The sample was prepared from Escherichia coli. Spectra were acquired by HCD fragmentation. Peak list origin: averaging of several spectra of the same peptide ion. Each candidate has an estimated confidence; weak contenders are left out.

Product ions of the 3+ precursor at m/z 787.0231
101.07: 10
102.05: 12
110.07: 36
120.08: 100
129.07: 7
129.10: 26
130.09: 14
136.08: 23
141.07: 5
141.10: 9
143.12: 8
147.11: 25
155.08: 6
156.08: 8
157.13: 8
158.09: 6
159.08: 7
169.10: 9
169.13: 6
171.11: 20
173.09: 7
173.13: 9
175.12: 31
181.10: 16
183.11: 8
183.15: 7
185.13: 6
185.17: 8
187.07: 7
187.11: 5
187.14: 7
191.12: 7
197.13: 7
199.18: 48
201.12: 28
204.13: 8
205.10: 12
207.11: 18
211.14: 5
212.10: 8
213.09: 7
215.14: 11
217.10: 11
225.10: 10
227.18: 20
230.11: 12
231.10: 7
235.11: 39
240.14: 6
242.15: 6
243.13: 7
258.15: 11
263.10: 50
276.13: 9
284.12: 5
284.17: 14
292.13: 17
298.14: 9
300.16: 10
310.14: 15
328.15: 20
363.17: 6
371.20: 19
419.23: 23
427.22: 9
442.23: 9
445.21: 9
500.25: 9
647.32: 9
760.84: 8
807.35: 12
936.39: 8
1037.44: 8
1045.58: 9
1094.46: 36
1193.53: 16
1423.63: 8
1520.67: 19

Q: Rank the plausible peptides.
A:
1. FDISFGATPTEVGTEC[+57.0215]FESHK - 99%

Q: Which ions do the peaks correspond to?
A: 147.11 [y1 +K] | 284.17 [y2 +H] | 371.20 [y3 +S] | 500.25 [y4 +E] | 647.32 [y5 +F] | 807.35 [y6 +C[+57.0215]] | 936.39 [y7 +E] | 1037.44 [y8 +T] | 1094.46 [y9 +G] | 1193.53 [y10 +V] | 1520.67 [y13 +PTE] | 760.84 [y13++] | 263.10 [b2 +FD] | 129.10 [y1-H2O] | 130.09 [y1-NH3] | 445.21 [b4-H2O] | 235.11 [a2] | 212.10 [internal GAT-H2O] | 230.11 [internal GAT] | 240.14 [internal VGT-H2O] | 258.15 [internal VGT] | 276.13 [internal FGA] | 292.13 [internal SFG] | 300.16 [internal TPT] | 310.14 [internal PTE-H2O] | 328.15 [internal PTE] | 363.17 [internal SFGA] | 427.22 [internal PTEV] | 102.05 [E immonium] | 110.07 [H immonium] | 120.08 [F immonium]

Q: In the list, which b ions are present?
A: b2.

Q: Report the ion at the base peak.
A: For m/z 120.08, the assignment is F immonium: the immonium ion of phenylalanine.

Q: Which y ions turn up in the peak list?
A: y1, y2, y3, y4, y5, y6, y7, y8, y9, y10 and y13.